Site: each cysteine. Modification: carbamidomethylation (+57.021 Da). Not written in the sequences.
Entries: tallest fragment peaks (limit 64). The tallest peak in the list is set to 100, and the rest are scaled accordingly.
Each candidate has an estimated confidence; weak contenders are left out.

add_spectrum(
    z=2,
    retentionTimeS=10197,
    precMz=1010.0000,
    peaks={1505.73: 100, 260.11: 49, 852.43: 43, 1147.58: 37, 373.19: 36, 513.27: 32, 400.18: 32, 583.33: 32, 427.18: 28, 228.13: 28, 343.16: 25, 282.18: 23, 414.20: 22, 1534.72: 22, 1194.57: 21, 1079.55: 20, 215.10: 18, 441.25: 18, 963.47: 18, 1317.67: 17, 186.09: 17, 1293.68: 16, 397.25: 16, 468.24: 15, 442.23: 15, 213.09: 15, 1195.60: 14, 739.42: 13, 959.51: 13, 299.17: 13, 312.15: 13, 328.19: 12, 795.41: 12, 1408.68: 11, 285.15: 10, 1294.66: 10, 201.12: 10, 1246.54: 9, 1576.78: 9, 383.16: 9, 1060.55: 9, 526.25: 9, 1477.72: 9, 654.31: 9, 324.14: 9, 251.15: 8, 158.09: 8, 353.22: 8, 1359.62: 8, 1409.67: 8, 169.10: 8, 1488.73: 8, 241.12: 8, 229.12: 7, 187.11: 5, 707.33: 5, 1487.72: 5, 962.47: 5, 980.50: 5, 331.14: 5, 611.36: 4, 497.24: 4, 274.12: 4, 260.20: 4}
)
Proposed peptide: VDINAPDVDVQGPDWHLK at M+1, highly likely
PTMs: none
Chemical formula: C90H136N24O29
Intensity explained: 52%
Taxon: Homo sapiens
Peak identities: y2 = 260.20; y3 = 397.25; y4 = 583.33; y6 = 795.41; y7 = 852.43; y8 = 980.50; y9 = 1079.55; y12 = 1408.68; y13 = 1505.73; y14 = 1576.78; b2 = 215.10; b3 = 328.19; b4 = 442.23; b5 = 513.27; y8-H2O = 962.47; y8-NH3 = 963.47; y13-H2O = 1487.72; y13-NH3 = 1488.73; b7-H2O = 707.33; a2 = 187.11; VQG internal = 285.15; INA internal = 299.17; PDV internal = 312.15; DIN internal = 343.16; DVQG internal = 400.18; DINA internal = 414.20; PDVD internal = 427.18; PDVDV internal = 526.25; PDVDVQ internal = 654.31

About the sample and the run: The sample was obtained from Homo sapiens. Experimental condition: material: eutopic endometrial stromal cells; method: SILAC spike-in standard, Q Exactive LC-MS/MS. The peptides come from proteins digested with trypsin. The spectra were recorded with HCD fragmentation.